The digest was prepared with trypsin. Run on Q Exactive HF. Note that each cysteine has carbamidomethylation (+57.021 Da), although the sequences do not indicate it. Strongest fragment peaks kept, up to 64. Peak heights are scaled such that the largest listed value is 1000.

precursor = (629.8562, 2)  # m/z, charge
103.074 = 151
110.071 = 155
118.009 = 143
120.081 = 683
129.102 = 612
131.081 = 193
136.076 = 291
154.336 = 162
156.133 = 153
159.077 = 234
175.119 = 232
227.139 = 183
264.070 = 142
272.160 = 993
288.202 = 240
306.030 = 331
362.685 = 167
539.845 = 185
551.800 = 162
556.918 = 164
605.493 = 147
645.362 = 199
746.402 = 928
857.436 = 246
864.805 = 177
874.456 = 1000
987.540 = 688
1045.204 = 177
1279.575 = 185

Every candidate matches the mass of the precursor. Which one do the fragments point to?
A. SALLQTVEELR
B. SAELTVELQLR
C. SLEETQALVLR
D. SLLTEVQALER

The peptide is SALLQTVEELR (A). Ion types: b and y; matched: 8 for A, 3 for B, 2 for C and 1 for D.

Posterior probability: 99%
Labelled peaks: 131.081 [a2], 159.077 [b2], 175.119 [y1], 272.160 [b3], 288.202 [y2], 645.362 [y5], 746.402 [y6], 857.436 [y7-17], 874.456 [y7], 987.540 [y8]